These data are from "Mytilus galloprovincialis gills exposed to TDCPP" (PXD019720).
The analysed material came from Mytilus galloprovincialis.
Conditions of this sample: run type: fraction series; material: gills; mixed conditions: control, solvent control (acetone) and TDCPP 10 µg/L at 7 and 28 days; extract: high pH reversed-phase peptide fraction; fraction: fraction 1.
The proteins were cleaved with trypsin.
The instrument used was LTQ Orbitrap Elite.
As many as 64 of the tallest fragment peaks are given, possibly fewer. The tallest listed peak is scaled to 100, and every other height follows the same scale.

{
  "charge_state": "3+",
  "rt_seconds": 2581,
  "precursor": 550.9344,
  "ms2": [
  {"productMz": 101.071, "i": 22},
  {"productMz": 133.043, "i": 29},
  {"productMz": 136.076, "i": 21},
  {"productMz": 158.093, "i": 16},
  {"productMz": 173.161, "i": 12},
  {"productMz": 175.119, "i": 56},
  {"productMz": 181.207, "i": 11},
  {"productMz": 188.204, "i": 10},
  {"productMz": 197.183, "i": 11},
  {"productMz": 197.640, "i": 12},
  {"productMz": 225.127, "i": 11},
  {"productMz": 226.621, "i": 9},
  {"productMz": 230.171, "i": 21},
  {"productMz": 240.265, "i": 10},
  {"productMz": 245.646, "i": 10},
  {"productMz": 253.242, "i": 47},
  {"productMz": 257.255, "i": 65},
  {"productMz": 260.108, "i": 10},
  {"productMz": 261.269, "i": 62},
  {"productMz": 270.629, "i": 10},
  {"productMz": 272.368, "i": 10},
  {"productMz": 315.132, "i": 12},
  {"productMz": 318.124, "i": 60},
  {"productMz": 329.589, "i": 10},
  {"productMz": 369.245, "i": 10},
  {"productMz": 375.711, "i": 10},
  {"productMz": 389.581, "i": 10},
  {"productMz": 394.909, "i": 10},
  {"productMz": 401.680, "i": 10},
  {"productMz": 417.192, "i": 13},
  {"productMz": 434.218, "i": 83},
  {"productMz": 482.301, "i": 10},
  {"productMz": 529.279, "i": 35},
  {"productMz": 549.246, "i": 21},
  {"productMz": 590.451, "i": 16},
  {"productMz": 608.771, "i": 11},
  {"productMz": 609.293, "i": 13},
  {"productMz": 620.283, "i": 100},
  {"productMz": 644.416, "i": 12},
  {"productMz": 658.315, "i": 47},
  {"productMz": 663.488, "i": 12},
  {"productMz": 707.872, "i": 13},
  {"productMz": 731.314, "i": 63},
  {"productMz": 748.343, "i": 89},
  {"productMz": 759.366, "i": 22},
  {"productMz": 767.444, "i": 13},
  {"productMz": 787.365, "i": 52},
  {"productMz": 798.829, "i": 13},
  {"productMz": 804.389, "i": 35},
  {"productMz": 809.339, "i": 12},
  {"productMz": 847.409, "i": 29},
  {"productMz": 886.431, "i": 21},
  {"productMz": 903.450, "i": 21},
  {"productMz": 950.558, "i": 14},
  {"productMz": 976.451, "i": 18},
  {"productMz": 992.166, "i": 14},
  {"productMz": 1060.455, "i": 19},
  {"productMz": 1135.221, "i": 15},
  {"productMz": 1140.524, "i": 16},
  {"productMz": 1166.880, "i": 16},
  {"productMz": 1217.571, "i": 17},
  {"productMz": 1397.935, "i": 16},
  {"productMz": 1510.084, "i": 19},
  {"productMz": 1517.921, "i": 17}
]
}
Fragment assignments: {"y1+ +R": 175.119, "y3+ +VC(cam)": 434.218, "y4+ +D": 549.246, "y5+ +A": 620.283, "y6+ +Q": 748.343, "y7+ +V": 847.409, "y8+ +E": 976.451, "b4+": 804.389, "b5+ +V": 903.450, "b8+ +QAD": 1217.571, "b8++": 609.293, "y1-NH3+": 158.093, "y2-NH3+": 318.124, "y3-NH3+": 417.192, "y6-NH3+": 731.314, "b2-NH3+": 529.279, "b3-NH3+": 658.315, "b4-NH3+": 787.365, "b5-NH3+": 886.431, "internal VC(cam)": 260.108, "internal QAD": 315.132, "imm Q": 101.071, "imm C(cam)": 133.043, "tag ion": 230.171}
Shortlist:
1. (tmt)-RC(cam)EEVQADVC(cam)R, 99%
Chemical formula: C62[13C]4H112N21[15N]O23S2 | Precursor error: -0.2 ppm | Explained intensity: 58% | Bond coverage: 7 of 10 | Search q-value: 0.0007 | Protein match: U2-associated protein SR140 (MGAL_10B030996, A0A8B6BK12) | Observed mass: 1649.781 Da | Residues whose order the peaks leave open: R1-E3, V9-C10